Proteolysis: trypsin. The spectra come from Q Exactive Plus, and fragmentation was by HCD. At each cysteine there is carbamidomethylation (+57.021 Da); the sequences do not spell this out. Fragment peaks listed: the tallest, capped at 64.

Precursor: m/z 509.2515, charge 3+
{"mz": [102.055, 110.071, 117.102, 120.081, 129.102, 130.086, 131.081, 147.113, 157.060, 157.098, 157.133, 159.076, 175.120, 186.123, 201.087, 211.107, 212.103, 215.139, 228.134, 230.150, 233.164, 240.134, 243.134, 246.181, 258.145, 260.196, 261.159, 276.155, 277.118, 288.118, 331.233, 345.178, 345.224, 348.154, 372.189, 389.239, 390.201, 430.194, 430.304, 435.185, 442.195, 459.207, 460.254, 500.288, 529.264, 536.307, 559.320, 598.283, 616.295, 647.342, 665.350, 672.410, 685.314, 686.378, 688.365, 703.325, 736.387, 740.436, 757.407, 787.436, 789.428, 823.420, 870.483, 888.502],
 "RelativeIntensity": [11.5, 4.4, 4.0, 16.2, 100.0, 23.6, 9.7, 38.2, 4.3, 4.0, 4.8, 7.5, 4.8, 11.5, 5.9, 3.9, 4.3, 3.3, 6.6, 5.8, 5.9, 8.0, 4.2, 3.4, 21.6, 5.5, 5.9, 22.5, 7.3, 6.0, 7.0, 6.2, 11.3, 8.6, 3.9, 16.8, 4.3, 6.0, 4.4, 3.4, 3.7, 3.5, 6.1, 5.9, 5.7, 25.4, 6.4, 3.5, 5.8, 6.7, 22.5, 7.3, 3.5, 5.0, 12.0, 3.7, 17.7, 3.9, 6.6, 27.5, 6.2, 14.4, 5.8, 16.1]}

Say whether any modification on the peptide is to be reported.
None.

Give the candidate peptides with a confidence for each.
VGKEDSSSAEFLEK
Estimated confidence: almost certain, 99%

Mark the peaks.
102.06: E immonium, 120.08: F immonium, 129.10: a2, 130.09: y1-NH3, 131.08: SA-CO internal, 147.11: y1, 157.10: b2, 159.08: SA internal, 186.12: GK internal, 201.09: AE internal, 215.14: LE-CO internal, 233.16: FL-CO internal, 243.13: LE internal, 258.15: y2-H2O, 261.16: FL internal, 276.16: y2, 277.12: EF internal, 288.12: SAE internal, 348.15: AEF internal, 372.19: EFL-H2O internal, 389.24: y3, 390.20: EFL internal, 430.19: GKED internal, 435.19: SAEF internal, 529.26: b5, 536.31: y4, 598.28: b6-H2O, 616.30: b6, 647.34: y5-H2O, 665.35: y5, 703.33: b7, 736.39: y6, 823.42: y7